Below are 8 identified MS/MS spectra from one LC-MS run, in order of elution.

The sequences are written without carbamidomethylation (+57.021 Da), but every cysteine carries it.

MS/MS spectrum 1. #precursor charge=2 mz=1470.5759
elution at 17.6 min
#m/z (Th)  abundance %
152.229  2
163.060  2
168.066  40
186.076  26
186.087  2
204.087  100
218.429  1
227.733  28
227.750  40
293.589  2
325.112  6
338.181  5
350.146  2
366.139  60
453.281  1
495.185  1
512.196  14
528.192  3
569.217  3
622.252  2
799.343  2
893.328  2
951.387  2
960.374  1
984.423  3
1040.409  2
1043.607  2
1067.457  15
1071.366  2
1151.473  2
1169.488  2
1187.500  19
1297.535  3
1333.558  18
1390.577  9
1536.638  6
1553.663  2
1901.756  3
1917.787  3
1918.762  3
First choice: NASNMEYR, glycosylated (about 1956 Da of glycan, composition uncertain) [0.90]
Measured neutral mass: 2939.137 Da
Peaks accounted for:
y2: 338.181
y6: 799.343
b2: 186.087
oxonium HexNAc-2H2O: 168.066
oxonium HexNAc-H2O: 186.076
oxonium HexNAc: 204.087
oxonium HexHexNAc: 366.139
oxonium HexHexNAcFuc: 512.196
oxonium Hex2HexNAc: 528.192
Y0: 984.423
Y1: 1187.500
Y1+Fuc: 1333.558
Y2: 1390.577
Y2+Fuc: 1536.638

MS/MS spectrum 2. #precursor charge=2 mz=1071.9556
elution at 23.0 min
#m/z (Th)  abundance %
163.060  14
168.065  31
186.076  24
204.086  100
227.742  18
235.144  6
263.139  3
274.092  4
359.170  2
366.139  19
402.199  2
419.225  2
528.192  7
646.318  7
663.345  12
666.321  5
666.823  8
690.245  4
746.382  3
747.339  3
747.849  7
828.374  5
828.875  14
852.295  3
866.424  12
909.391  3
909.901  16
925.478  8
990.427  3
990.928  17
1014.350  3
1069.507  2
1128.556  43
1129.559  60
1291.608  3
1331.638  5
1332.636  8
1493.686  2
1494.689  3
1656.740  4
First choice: YVPFN[Glycan:HexNAc2Hex5]GTK via the M+1 peak [0.90]
Formula: C90H140N12O47 | Matched intensity: 77% | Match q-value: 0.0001 | Measured neutral mass: 2141.897 Da (M+1 peak) | Order taken from the database: Y1-V2, P3-F4, N5-K8
Peaks accounted for:
y4: 419.225
y6: 663.345
b2: 263.139
y4-NH3: 402.199
y6-NH3: 646.318
a2: 235.144
oxonium HexNAc-2H2O: 168.065
oxonium HexNAc-H2O: 186.076
oxonium HexNAc: 204.086
oxonium HexHexNAc: 366.139
oxonium Hex2HexNAc: 528.192
Y2++: 666.321
Y3++: 747.339
Y4++: 828.374
Y5++: 909.391
Y0: 925.478
Y1: 1128.556
Y2: 1331.638
Y3: 1493.686
internal PFN: 359.170
Y2++ 13C: 666.823
Y4++ 13C: 828.875
Y1 13C: 1129.559
Y2 13C: 1332.636
Y3 13C: 1494.689

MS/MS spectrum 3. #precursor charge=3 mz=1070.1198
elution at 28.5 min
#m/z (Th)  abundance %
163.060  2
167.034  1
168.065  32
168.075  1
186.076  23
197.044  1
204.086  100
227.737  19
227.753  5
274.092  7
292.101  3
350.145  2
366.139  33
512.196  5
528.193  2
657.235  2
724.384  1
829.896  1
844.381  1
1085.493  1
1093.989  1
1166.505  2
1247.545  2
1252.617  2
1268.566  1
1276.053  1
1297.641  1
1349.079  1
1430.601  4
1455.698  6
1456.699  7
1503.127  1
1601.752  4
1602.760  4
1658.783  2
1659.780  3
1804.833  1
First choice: WINDTDVVYK, glycosylated (about 1956 Da of glycan, composition uncertain) [0.90]
Measured neutral mass: 3207.338 Da
Peaks accounted for:
y6: 724.384
b7: 844.381
oxonium HexNAc-2H2O: 168.065
oxonium HexNAc-H2O: 186.076
oxonium HexNAc: 204.086
oxonium HexHexNAc: 366.139
oxonium HexHexNAcFuc: 512.196
oxonium Hex2HexNAc: 528.193
Y2++: 829.896
Y0: 1252.617
Y1: 1455.698
Y1+Fuc: 1601.752
Y2: 1658.783
Y2+Fuc: 1804.833
Y1 13C: 1456.699
Y1+Fuc 13C: 1602.760
Y2 13C: 1659.780

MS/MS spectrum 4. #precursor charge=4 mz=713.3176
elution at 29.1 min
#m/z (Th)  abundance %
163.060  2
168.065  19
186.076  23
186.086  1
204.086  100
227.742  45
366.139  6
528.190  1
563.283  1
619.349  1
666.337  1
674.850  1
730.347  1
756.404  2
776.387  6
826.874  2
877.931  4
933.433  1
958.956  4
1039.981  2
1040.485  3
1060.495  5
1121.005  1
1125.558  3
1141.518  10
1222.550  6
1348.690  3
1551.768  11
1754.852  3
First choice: TN[Glycan:HexNAc5Hex3]YTLHVIEMK [0.90]
Formula: C118H192N20O58S | Mass error: +0.1 ppm | Matched intensity: 71% | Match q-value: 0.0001 | Measured neutral mass: 2849.241 Da | Order taken from the database: T1-L5, V7-K11
Peaks accounted for:
y5: 619.349
y6: 756.404
b6: 730.347
oxonium HexNAc-2H2O: 168.065
oxonium HexNAc-H2O: 186.076
oxonium HexNAc: 204.086
oxonium HexHexNAc: 366.139
oxonium Hex2HexNAc: 528.190
Y0++: 674.850
Y1++: 776.387
Y2++: 877.931
Y3++: 958.956
Y4++: 1039.981
Y5++: 1121.005
Y0: 1348.690
Y1: 1551.768
Y2: 1754.852
Y4++ 13C: 1040.485

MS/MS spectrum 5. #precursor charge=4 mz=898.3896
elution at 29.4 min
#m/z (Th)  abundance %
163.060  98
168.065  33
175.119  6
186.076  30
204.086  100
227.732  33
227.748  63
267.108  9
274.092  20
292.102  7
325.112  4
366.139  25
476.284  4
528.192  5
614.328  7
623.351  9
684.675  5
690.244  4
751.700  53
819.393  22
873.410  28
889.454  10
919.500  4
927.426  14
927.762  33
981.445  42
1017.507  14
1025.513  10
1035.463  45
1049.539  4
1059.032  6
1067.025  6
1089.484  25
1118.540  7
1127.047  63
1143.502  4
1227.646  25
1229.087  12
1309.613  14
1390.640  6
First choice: HENNTNLPIQHEFSLTR, glycosylated (about 1541 Da of glycan, composition uncertain) [0.90]
Measured neutral mass: 3589.529 Da
Peaks accounted for:
y1: 175.119
y4: 476.284
y5: 623.351
y7: 889.454
y8: 1017.507
y10: 1227.646
y10++: 614.328
b2: 267.108
oxonium HexNAc-2H2O: 168.065
oxonium HexNAc-H2O: 186.076
oxonium HexNAc: 204.086
oxonium HexHexNAc: 366.139
oxonium Hex2HexNAc: 528.192
Y1+++: 751.700
Y2+++: 819.393
Y3+++: 873.410
Y4+++: 927.426
Y5+++: 981.445
Y0++: 1025.513
Y1++: 1127.047
Y3++: 1309.613
Y4++: 1390.640
Y4+++ 13C: 927.762

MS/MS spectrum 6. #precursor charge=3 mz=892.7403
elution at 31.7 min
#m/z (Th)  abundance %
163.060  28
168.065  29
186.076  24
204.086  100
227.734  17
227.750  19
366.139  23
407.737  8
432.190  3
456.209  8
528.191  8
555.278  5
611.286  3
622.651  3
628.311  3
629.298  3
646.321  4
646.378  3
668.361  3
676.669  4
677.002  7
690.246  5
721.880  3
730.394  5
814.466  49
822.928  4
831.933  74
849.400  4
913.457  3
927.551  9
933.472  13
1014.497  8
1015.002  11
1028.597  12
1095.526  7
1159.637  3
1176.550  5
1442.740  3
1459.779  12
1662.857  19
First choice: VSN[Glycan:HexNAc2Hex5]MTLPASAEVLK [0.90]
Formula: C109H186N18O56S | Mass error: +0.4 ppm | Matched intensity: 83% | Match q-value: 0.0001 | Measured neutral mass: 2675.199 Da | Order taken from the database: V1-N3, P7-A8, S9-K14
Peaks accounted for:
y6: 646.378
y8: 814.466
y8++: 407.737
y9: 927.551
y10: 1028.597
y11: 1159.637
b4: 432.190
b6: 646.321
b6-H2O: 628.311
b6-NH3: 629.298
oxonium HexNAc-2H2O: 168.065
oxonium HexNAc-H2O: 186.076
oxonium HexNAc: 204.086
oxonium HexHexNAc: 366.139
oxonium Hex2HexNAc: 528.191
Y2+++: 622.651
Y3+++: 676.669
Y0++: 730.394
Y1++: 831.933
Y2++: 933.472
Y3++: 1014.497
Y4++: 1095.526
Y5++: 1176.550
Y0: 1459.779
Y1: 1662.857
internal PASAE: 456.209
internal PASAEV: 555.278
Y3+++ 13C: 677.002
Y3++ 13C: 1015.002

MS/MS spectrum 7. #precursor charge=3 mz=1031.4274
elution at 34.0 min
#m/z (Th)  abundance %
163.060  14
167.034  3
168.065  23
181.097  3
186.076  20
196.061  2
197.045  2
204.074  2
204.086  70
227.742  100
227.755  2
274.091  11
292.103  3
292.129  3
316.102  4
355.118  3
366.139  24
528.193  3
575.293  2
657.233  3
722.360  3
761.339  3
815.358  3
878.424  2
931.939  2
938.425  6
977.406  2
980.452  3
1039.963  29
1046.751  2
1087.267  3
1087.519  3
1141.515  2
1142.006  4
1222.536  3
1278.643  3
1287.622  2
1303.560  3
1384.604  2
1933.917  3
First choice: CGHNESELQVFWVDR, glycosylated (about 1216 Da of glycan, composition uncertain) [0.90]
Measured neutral mass: 3091.260 Da
Peaks accounted for:
y4: 575.293
y5: 722.360
y10: 1278.643
b3: 355.118
oxonium HexNAc-2H2O: 168.065
oxonium HexNAc-H2O: 186.076
oxonium HexNAc: 204.086
oxonium HexHexNAc: 366.139
oxonium Hex2HexNAc: 528.193
Y2+++: 761.339
Y3+++: 815.358
Y0++: 938.425
Y1++: 1039.963
Y2++: 1141.515
Y3++: 1222.536
Y4++: 1303.560
Y5++: 1384.604

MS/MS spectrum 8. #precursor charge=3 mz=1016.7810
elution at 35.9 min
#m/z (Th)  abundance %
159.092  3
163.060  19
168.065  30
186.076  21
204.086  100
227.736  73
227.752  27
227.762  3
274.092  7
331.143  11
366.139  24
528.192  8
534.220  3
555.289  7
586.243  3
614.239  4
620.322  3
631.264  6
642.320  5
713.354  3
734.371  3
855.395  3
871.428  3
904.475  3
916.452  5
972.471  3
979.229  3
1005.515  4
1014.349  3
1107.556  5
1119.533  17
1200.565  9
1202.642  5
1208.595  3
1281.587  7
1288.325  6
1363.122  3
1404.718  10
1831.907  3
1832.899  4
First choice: LGCWNPVTGLN[Glycan:HexNAc2Hex5]GSLTDK [0.90]
Formula: C125H202N24O61S | Mass error: +1.6 ppm | Matched intensity: 57% | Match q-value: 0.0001 | Measured neutral mass: 3047.321 Da | Order taken from the database: L1-C3, W4-N5, P6-V7, G9-L10, G12-K17
Peaks accounted for:
y6: 620.322
y7: 734.371
y9: 904.475
y10: 1005.515
b3: 331.143
b5: 631.264
b5-NH3: 614.239
oxonium HexNAc-2H2O: 168.065
oxonium HexNAc-H2O: 186.076
oxonium HexNAc: 204.086
oxonium HexHexNAc: 366.139
oxonium Hex2HexNAc: 528.192
Y0++: 916.452
Y2++: 1119.533
Y3++: 1200.565
Y4++: 1281.587
Y0: 1831.907
imm. W: 159.092
Y0 13C: 1832.899

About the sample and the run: Proteolysis: trypsin. Fragmentation: HCD.